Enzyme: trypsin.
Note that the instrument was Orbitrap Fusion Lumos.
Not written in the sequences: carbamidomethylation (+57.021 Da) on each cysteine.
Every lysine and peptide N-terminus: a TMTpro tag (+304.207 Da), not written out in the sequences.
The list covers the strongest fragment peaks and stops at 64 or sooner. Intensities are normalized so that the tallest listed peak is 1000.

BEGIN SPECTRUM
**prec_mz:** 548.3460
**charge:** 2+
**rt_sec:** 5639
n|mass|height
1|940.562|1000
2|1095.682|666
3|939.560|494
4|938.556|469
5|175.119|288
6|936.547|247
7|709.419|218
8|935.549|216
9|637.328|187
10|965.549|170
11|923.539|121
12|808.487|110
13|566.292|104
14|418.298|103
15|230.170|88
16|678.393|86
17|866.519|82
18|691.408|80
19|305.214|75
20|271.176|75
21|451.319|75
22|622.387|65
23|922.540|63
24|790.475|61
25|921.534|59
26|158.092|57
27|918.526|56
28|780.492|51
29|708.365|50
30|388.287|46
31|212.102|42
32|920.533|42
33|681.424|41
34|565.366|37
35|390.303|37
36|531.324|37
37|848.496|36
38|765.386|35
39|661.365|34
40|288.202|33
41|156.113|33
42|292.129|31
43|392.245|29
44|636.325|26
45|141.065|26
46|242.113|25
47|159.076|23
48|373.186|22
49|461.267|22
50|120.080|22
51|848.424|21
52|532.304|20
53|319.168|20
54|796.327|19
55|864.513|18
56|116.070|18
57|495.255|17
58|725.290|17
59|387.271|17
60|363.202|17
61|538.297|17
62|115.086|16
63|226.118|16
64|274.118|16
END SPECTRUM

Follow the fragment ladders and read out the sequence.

Charge 2+ and m/z 548.3460 put the neutral mass of the precursor at 1094.677 Da.

The y series goes from the C-terminus, and its starting value is water plus a proton (19.018):
y1 175.119: +156.101 = R
y2 288.202: +113.083 = L/I
y3 387.271: +99.069 = V
y5 531.324: +144.053 = a gap consistent with G + S
y6 678.393: +147.069 = F
MH+ exceeds the last y ion by 417.29, corresponding to L/I with the terminal +304.21

b ions: N-terminus first, starting mass one proton (1.007):
b1 418.298: +417.291 = L/I with the terminal +304.21
b2 565.366: +147.068 = F
b3 622.387: +57.021 = G
b4 709.419: +87.032 = S
b5 808.487: +99.068 = V
Interval from the last b ion to the full peptide (MH+ less H2O): 269.19 = a gap consistent with L/I + R

matched_peptide = LFGSVLR; calculated_mass = 1094.677 Da. The ladders do not distinguish L from I.

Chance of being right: 99%
Interpreted peaks: 120.080 -> F immonium; 158.092 -> y(1)-NH3; 175.119 -> y(1); 271.176 -> y(2)-NH3; 274.118 -> internal FGS-H2O; 288.202 -> y(2); 292.129 -> internal FGS; 305.214 -> cleaved tag; 387.271 -> y(3); 390.303 -> a(1); 418.298 -> b(1); 531.324 -> y(5); 565.366 -> b(2); 622.387 -> b(3); 661.365 -> y(6)-NH3; 678.393 -> y(6); 681.424 -> a(4); 691.408 -> b(4)-H2O; 709.419 -> b(4); 780.492 -> a(5); 790.475 -> b(5)-H2O; 808.487 -> b(5); 1095.682 -> p